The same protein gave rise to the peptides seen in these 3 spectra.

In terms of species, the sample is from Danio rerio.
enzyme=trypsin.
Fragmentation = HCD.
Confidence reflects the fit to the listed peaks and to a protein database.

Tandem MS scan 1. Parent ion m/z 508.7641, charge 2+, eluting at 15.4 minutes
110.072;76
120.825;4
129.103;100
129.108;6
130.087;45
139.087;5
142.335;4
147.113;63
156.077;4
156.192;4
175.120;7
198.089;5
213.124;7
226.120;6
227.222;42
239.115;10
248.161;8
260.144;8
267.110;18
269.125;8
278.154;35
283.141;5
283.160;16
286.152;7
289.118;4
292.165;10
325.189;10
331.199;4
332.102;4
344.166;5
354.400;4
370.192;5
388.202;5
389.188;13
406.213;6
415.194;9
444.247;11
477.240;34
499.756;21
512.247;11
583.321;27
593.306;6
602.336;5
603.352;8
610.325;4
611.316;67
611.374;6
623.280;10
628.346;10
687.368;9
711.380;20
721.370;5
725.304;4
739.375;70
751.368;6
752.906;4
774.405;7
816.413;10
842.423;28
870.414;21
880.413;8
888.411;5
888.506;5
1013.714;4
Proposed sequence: EREPVQMK (prob. 99%)
Peak assignments:
y1-H2O+ 129.10
b6+ 739.38
b5+ 611.32
y1+ 147.11
y1-NH3+ 130.09
y2+ 278.15
a7+ 842.42
a5+ 583.32
b7+ 870.41
prec-H2O++ 499.76
a6+ 711.38
y3-NH3+ 389.19
y7++ 444.25
b4+ 512.25
internal PVQ 325.19
b3+ 415.19
b2-NH3+ 269.13
y2-H2O+ 260.14
b2+ 286.15
y3+ 406.21
b5-H2O+ 593.31
y3-H2O+ 388.20
y5+ 602.34
b6++ 370.19
b6-H2O+ 721.37

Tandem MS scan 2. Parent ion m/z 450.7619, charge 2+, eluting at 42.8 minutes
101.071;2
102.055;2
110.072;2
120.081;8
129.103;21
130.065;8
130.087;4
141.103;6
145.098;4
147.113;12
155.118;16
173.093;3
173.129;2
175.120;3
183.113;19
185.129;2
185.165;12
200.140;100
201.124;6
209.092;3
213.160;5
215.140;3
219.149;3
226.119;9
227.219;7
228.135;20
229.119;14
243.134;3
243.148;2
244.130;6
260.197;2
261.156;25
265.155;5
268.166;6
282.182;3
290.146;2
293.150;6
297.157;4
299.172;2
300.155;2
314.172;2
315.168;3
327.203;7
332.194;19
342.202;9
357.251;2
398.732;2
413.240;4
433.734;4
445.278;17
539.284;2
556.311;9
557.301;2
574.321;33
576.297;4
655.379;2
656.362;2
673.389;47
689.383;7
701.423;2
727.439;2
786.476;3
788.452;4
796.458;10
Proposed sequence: NLVELANK (prob. 99%)
Peak assignments:
a2+ 200.14
y6+ 673.39
y5+ 574.32
y2+ 261.16
y1-H2O+ 129.10
b2+ 228.14
y3+ 332.19
y4+ 445.28
internal VE 229.12
internal LV-CO 185.17
y1+ 147.11
internal LVE 342.20
y5-H2O+ 556.31
b3+ 327.20
internal VE-CO 201.12
y2-NH3+ 244.13
internal LV 213.16
y1-NH3+ 130.09
internal VELA 413.24
internal EL 243.13
y3-NH3+ 315.17
internal EL-CO 215.14
y7+ 786.48
internal LAN 299.17
internal LA 185.13
y6-NH3+ 656.36
E immonium 102.06
y6-H2O+ 655.38
internal ELA 314.17
y2-H2O+ 243.15

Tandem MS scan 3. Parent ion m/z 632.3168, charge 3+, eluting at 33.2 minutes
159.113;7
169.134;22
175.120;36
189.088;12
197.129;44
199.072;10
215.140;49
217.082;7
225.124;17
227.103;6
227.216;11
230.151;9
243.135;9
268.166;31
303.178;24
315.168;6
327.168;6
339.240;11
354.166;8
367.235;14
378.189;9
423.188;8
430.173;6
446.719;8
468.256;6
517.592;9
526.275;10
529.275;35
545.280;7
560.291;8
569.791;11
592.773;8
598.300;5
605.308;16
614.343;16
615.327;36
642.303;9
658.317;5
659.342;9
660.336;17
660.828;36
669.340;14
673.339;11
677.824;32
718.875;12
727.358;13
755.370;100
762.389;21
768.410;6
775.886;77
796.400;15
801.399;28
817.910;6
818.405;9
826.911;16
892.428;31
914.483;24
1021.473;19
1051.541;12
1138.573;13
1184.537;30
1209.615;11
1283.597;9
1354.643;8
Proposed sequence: DTKPVAVYEHPEPEQR (prob. 99%)
Peak assignments:
y6+ 755.37
y13++ 775.89
internal PV 197.13
y1+ 175.12
y4+ 529.28
y11++ 677.82
internal PVA 268.17
y7+ 892.43
y9+ 1184.54
y2+ 303.18
internal PV-CO 169.13
y8+ 1021.47
internal PVAV 367.24
y12++ 727.36
a2+ 189.09
b2-H2O+ 199.07
y13+++ 517.59
internal TK 230.15
internal PVAVYE 659.34
y6++ 378.19
y10++ 642.30
y10+ 1283.60
y11+ 1354.64
y9++ 592.77
y7++ 446.72
y14+++ 560.29
b2+ 217.08
internal YEH 430.17
b3-H2O+ 327.17
internal PE 227.10
y5+ 658.32

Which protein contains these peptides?
Transcriptional repressor NF-X1 (nfx1, A0A1D5NSC5).

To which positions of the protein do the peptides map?
DTKPVAVYEHPEPEQR (189-204), EREPVQMK (237-244), NLVELANK (968-975).

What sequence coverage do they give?
3% of the sequence (32 out of 1083 residues).